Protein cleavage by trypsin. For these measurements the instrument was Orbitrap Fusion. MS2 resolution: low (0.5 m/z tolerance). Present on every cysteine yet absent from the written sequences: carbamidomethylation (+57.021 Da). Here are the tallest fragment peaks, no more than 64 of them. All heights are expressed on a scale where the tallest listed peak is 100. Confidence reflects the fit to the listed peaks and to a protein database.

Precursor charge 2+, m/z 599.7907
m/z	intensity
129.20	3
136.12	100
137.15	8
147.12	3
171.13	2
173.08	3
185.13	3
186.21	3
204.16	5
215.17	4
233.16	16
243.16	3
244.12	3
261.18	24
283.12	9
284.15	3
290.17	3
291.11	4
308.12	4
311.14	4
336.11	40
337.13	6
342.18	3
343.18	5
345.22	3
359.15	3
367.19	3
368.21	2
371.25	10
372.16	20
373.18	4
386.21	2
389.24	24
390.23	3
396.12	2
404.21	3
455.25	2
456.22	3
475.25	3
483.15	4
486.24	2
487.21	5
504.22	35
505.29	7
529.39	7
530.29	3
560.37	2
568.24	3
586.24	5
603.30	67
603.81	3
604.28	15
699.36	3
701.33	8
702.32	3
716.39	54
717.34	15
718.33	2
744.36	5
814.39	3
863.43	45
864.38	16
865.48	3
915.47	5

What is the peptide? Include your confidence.
DGYFIVDQGGK (confidence 99%)

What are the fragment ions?
147.12 -> y(1), 204.16 -> y(2), 261.18 -> y(3), 389.24 -> y(4), 504.22 -> y(5), 603.30 -> y(6), 716.39 -> y(7), 863.43 -> y(8), 173.08 -> b(2), 336.11 -> b(3), 483.15 -> b(4), 129.20 -> y(1)-H2O, 243.16 -> y(3)-H2O, 371.25 -> y(4)-H2O, 372.16 -> y(4)-NH3, 486.24 -> y(5)-H2O, 487.21 -> y(5)-NH3, 586.24 -> y(6)-NH3, 699.36 -> y(7)-NH3, 308.12 -> a(3), 455.25 -> a(4), 568.24 -> a(5), 136.12 -> Imm-Y, 373.18 -> y(4)-NH3 iso1, 390.23 -> y(4) iso1, 505.29 -> y(5) iso1, 717.34 -> y(7) iso1, 864.38 -> y(8) iso1

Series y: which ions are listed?
y1, y2, y3, y4, y5, y6, y7 and y8.

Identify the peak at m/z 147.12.
m/z 147.12 represents y(1), namely the last residue (K), charge 1+.

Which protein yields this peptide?
RuBisCO accumulation factor 1 (raf1, Q10XM9), residues 321 to 331.

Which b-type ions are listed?
b2, b3 and b4.